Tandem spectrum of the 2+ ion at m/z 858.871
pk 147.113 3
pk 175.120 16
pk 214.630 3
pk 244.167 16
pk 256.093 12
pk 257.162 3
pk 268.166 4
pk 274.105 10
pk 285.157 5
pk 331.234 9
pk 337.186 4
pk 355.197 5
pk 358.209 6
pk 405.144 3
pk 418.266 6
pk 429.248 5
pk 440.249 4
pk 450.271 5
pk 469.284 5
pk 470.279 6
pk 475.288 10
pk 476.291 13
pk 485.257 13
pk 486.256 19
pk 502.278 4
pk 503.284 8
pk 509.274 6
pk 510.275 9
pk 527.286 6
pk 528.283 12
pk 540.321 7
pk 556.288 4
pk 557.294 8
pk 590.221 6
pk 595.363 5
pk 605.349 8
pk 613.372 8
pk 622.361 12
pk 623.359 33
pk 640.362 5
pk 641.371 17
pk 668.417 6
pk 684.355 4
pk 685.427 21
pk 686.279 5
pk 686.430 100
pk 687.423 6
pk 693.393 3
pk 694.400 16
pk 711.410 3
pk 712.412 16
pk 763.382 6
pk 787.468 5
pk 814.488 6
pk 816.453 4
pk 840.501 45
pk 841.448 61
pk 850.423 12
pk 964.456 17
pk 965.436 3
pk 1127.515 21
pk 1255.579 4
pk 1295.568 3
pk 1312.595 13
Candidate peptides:
1. DTGMGQYNSGNYANPK [99%]
PTMs: none; Elemental formula: C71H105N21O27S; From protein: Oligopeptide/dipeptide ABC transporter, periplasmic oligopeptide/dipeptide-binding protein (DVU_0169, Q72FP4); Species: Nitratidesulfovibrio vulgaris; Precursor neutral mass: 1715.727 Da; Residues the ladder does not order: D1-G3, N8-S9, G10-Y12
What each peak is: {"y1": 147.113, "y2": 244.167, "y3": 358.209, "y4": 429.248, "y7": 763.382, "y9": 964.456, "y10": 1127.515, "y11": 1255.579, "y12": 1312.595, "b3": 274.105, "b4": 405.144, "b6": 590.221, "y12-NH3": 1295.568, "b3-H2O": 256.093}

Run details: Species listed for the study: Nitratidesulfovibrio vulgaris str. Hildenborough and Methanococcus maripaludis S2. Sample conditions: material: whole cells; medium: CCMA medium, anaerobic, 37 °C; time: stationary phase. The proteins had been digested by trypsin. These are HCD spectra acquired on Orbitrap Exploris 480.